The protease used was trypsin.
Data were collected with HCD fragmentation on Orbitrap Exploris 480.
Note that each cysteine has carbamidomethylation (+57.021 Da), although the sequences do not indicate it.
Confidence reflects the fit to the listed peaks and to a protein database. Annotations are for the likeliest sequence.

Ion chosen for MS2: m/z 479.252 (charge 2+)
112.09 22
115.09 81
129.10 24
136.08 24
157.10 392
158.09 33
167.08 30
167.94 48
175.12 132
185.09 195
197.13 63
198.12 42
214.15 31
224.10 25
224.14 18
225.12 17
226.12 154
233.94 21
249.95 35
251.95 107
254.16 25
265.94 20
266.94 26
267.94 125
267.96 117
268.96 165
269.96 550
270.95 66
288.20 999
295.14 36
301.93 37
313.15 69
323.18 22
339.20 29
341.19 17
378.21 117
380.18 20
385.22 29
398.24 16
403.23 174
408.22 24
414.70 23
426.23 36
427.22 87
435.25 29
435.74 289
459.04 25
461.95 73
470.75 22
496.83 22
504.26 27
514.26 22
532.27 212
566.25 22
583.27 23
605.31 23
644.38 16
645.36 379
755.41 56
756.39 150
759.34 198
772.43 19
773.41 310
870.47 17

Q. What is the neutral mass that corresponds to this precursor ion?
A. The value is 956.489 Da, the product of (m/z − 1.00728) and 2.

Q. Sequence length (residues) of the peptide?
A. Residue count: 8.

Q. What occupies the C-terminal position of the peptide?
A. R (arginine).

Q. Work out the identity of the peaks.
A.
175.12 y1
288.20 y2
403.23 y3
532.27 y4
645.36 y5
323.18 y5^2
773.41 y6
870.47 y7
435.74 y7^2
185.09 b2
313.15 b3
426.23 b4
158.09 y1-17
385.22 y3-18
514.26 y4-18
756.39 y6-17
427.22 y7-17^2
167.08 b2-18
295.14 b3-18
408.22 b4-18
157.10 a2
398.24 a4
198.12 PQ-28 internal
226.12 PQ internal
339.20 PQL internal
583.27 PQLQ(deam)N(deam) internal
112.09 imm R-17

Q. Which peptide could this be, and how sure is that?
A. SPQLQ(deam)N(deam)LR (prob. 99%)

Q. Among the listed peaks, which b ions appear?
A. b2, b3 and b4.